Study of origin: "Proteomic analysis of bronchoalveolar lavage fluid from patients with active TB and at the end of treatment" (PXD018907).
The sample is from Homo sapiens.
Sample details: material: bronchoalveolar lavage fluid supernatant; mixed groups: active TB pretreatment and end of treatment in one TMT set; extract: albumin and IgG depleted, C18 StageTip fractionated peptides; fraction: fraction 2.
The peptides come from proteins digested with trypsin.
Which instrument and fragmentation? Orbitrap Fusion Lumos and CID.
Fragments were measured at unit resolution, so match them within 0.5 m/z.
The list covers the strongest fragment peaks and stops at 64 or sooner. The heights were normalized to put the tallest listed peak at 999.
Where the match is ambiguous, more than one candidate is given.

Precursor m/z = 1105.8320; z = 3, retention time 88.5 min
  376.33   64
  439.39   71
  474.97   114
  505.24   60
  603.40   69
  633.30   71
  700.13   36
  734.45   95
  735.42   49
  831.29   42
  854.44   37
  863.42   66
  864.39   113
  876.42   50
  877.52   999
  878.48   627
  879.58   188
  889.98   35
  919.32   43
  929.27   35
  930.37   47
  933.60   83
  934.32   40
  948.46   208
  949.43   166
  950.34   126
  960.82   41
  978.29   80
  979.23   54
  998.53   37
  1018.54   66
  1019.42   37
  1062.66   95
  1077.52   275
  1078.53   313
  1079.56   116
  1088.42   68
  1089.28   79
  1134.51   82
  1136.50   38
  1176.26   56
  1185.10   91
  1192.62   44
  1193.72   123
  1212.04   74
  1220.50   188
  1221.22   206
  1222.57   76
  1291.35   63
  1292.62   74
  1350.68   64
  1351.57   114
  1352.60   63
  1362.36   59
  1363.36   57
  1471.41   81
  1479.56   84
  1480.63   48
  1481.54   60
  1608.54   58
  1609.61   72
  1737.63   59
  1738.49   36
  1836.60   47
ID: [TMT6plex]-EMLMEDVGSEEEQEEEDEAPFQEK[TMT6plex] [very high, 99%]
PTMs: a TMT 6/10/11-plex tag on the N-terminus and a TMT 6/10/11-plex tag on K24
Formula: C133[13C]8H217N29[15N]2O56S2
Theoretical neutral mass: 3314.4736 Da
Intensity explained: 55%
Cleavages seen: 15 of 23
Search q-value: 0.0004
Protein match: Nuclear ubiquitous casein and cyclin-dependent kinase substrate 1 (NUCKS1, Q9H1E3)
Organism: Homo sapiens
Precursor neutral mass: 3314.474 Da
Peaks accounted for:
| m/z | ion |
|---|---|
| 877.52 | y5 |
| 878.48 | y5+i |
| 1077.52 | y7 or b7 |
| 948.46 | y6 |
| 1220.50 | b19^2 |
| 474.97 | y6^2 |
| 734.45 | b4 |
| 1062.66 | b16^2 |
| 1479.56 | b11 |
| 933.60 | b14^2 |
| 1134.51 | b8 |
| 978.29 | b6 |
| 439.39 | y5^2 |
| 633.30 | y3 |
| 603.40 | b3 |
| 863.42 | b5 |
| 376.33 | y1 |
| 1350.68 | b10 |
| 505.24 | y2 |
| 1608.54 | b12 |
| 979.23 | b6+i |
| 735.42 | b4+i |
| 1480.63 | b11+i |
| 1836.60 | y13 |
| 1192.62 | y8 |
| 854.44 | y12^2 |